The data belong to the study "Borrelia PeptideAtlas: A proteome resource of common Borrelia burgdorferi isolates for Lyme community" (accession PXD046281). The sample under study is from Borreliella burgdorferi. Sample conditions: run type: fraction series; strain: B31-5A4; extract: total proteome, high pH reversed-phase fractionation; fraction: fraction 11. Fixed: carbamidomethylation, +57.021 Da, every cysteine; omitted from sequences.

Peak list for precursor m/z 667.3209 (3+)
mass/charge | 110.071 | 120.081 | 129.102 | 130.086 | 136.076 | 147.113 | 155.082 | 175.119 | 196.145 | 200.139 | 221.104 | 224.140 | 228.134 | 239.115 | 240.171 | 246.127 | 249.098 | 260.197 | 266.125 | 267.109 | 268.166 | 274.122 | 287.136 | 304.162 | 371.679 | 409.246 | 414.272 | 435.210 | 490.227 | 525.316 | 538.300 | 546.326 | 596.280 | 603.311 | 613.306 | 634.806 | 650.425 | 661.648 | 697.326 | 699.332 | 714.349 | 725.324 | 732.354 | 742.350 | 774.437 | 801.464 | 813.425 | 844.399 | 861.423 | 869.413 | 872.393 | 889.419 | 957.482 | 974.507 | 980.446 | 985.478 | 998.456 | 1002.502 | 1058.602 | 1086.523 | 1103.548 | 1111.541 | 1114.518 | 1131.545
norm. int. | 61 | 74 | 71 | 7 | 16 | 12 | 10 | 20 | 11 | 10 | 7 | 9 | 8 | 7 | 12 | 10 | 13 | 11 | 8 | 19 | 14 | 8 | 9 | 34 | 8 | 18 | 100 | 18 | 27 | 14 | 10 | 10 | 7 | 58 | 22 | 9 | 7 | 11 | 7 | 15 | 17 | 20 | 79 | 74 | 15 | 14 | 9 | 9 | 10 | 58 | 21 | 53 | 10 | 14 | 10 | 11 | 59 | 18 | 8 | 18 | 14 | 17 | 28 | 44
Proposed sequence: [Acetyl]-GRELN[Deamidated]EFIEHELGEER
Conf.: 0.90
Modified residues: acetylation on the N-terminus and deamidation on N5
Formula: C85H130N24O32
Calculated mass: 1998.9283 Da
Mass error: +6.3 ppm
Backbone bonds with an ion: 9 of 15
Precursor neutral mass: 1998.941 Da
Residues the ladder does not order: G1-E6, G13-E14
Peak identities:
| m/z | ion |
|---|---|
| 175.119 | y1 |
| 304.162 | y2 |
| 490.227 | y4 |
| 603.311 | y5 |
| 732.354 | y6 |
| 869.413 | y7 |
| 435.210 | y7²⁺ |
| 998.456 | y8 |
| 1111.541 | y9 |
| 371.679 | b6²⁺ |
| 889.419 | b7 |
| 1002.502 | b8 |
| 1131.545 | b9 |
| 634.806 | b10²⁺ |
| 287.136 | y2-NH3 |
| 714.349 | y6-H2O |
| 980.446 | y8-H2O |
| 239.115 | b2-NH3 |
| 985.478 | b8-NH3 |
| 1114.518 | b9-NH3 |
| 861.423 | a7 |
| 974.507 | a8 |
| 1103.548 | a9 |
| 661.648 | precursor-NH3³⁺ |
| 249.098 | int EH-H2O |
| 267.109 | int EH |
| 110.071 | imm H |
| 120.081 | imm F |